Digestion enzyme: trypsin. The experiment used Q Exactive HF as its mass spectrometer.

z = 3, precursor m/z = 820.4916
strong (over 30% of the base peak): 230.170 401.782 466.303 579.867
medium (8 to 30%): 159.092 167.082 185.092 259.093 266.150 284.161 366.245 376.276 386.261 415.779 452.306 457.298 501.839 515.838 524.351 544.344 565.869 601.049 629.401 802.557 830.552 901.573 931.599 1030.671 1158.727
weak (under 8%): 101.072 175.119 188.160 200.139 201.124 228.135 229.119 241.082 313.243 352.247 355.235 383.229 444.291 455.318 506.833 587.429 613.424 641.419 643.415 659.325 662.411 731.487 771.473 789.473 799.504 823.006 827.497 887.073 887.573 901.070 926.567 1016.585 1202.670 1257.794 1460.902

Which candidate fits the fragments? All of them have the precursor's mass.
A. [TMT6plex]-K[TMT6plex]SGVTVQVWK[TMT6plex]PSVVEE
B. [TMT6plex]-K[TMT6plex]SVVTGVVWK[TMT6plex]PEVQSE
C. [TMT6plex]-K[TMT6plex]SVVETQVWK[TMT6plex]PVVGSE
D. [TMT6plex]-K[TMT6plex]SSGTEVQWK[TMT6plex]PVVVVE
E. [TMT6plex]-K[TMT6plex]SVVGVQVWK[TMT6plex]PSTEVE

Best fit: A

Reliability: 0.99
Ions assigned: 659.325 is y6 | 1016.585 is y7 | 1202.670 is y8 | 587.429 is b1 | 731.487 is b3 | 366.245 is b3++ | 830.552 is b4 | 415.779 is b4++ | 931.599 is b5 | 466.303 is b5++ | 1030.671 is b6 | 515.838 is b6++ | 1158.727 is b7 | 579.867 is b7++ | 1257.794 is b8 | 629.401 is b8++ | 901.070 is b10++ | 259.093 is y2-H2O | 457.298 is b5-H2O++ | 506.833 is b6-H2O++ | 802.557 is a4 | 167.082 is int(PS-H2O) | 185.092 is int(PS) | 200.139 is int(VQ-CO) | 201.124 is int(VT) | 228.135 is int(VQ) | 229.119 is int(VE) | 266.150 is int(PSV-H2O) | 284.161 is int(PSV) | 383.229 is int(PSVV) | 455.318 is int(K[TMT6plex]P) | 544.344 is int(WK[TMT6plex]) | 641.419 is int(K[TMT6plex]PSV) | 643.415 is int(VWK[TMT6plex]) | 771.473 is int(QVWK[TMT6plex]) | 101.072 is imm(Q) | 159.092 is imm(W) | 230.170 is intact tag | 901.573 is b10++ isotope